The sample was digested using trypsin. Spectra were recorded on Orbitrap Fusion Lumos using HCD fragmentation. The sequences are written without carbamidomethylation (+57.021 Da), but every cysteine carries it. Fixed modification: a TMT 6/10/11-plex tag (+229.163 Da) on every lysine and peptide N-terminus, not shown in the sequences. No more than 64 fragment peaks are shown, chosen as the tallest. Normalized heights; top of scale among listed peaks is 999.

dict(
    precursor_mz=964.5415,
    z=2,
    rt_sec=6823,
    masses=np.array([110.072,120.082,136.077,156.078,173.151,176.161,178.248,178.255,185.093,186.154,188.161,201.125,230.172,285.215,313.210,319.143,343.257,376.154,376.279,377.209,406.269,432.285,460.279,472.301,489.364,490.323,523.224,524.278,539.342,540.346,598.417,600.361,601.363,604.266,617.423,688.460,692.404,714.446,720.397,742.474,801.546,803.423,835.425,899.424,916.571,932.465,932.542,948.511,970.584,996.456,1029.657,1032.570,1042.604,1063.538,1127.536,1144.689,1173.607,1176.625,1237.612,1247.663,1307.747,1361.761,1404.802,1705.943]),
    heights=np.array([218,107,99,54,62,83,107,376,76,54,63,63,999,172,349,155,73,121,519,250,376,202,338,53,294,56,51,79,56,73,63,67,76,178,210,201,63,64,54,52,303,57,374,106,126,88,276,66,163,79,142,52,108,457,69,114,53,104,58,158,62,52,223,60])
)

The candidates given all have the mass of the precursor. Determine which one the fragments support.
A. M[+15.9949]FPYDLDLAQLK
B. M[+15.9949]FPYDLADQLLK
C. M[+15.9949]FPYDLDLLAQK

The answer is A, M[+15.9949]FPYDLDLAQLK. b and y ions with a match: 14 for A, 10 for B and 12 for C.

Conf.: very strong, 99%
Interpreted peaks: 376.279 [y1], 489.364 [y2], 617.423 [y3], 688.460 [y4], 801.546 [y5], 916.571 [y6], 1029.657 [y7], 1144.689 [y8], 1307.747 [y9], 1404.802 [y10], 377.209 [b1], 524.278 [b2], 899.424 [b5], 1127.536 [b7], 460.279 [b2-CH4SO], 720.397 [b4-CH4SO], 835.425 [b5-CH4SO], 948.511 [b6-CH4SO], 1063.538 [b7-CH4SO], 1176.625 [b8-CH4SO], 1247.663 [b9-CH4SO], 932.542 [parent-CH4SO++], 376.154 [int PYD], 523.224 [int FPYD], 604.266 [int PYDLD], 120.082 [Imm-F], 136.077 [Imm-Y], 230.172 [whole tag]